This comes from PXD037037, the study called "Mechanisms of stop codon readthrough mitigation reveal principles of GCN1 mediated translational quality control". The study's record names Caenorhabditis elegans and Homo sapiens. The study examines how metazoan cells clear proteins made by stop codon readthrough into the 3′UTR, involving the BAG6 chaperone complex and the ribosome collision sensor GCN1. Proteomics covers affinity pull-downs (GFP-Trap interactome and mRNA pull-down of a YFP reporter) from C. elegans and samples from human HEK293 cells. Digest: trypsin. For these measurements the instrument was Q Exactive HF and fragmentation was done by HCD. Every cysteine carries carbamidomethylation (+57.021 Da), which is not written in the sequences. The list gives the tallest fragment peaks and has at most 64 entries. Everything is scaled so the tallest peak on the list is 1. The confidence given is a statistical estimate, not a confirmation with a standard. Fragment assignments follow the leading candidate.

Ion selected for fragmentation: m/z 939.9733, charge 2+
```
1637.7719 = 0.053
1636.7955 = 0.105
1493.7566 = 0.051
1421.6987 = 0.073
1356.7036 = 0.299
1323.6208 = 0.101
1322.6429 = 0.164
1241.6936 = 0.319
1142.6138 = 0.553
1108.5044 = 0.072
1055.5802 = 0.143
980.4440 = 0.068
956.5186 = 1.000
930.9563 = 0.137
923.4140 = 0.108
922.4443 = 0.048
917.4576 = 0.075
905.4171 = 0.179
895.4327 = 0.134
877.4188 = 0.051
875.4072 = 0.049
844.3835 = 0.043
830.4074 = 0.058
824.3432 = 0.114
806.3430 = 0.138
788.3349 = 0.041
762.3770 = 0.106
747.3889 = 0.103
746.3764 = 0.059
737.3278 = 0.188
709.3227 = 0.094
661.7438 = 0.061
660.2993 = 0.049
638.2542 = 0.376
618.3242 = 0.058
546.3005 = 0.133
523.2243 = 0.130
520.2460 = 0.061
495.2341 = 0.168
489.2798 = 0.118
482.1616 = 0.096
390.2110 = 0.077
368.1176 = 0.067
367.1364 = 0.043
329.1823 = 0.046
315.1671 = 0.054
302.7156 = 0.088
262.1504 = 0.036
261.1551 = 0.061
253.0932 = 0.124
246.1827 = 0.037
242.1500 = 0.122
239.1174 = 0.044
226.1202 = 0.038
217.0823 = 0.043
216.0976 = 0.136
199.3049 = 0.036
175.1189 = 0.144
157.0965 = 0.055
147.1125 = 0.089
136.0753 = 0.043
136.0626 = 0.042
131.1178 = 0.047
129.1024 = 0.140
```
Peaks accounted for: 175.1189 (y1) | 262.1504 (y2) | 390.2110 (y3) | 489.2798 (y4) | 618.3242 (y5) | 746.3764 (y6) | 956.5186 (y8) | 1055.5802 (y9) | 1142.6138 (y10) | 1241.6936 (y11) | 1356.7036 (y12) | 1493.7566 (y13) | 747.3889 (y13^2+) | 157.0965 (b2) | 523.2243 (b5) | 638.2542 (b6) | 737.3278 (b7) | 824.3432 (b8) | 923.4140 (b9) | 806.3430 (b8-18) | 905.4171 (b9-18) | 844.3835 (b16-17^2+) | 129.1024 (a2) | 709.3227 (a7) | 930.9563 (parent-18^2+) | 216.0976 (internal QS) | 242.1500 (internal LQ) | 253.0932 (internal DH) | 315.1671 (internal VQS) | 367.1364 (internal NDH) | 368.1176 (internal DHD) | 482.1616 (internal NDHD)
Peptide: GVNDHDVSVPLQEVQSR
Probability: 99%
Other contenders: -
PTMs: none
Calculated mass: 1877.9232 Da
Source protein: Isoform a of Facilitated glucose transporter protein 1 (fgt-1, O44827-2)
Position in protein: 2-18
Precursor neutral mass: 1877.932 Da
Order taken from the database: G1-V2, N3-D4, P10-L11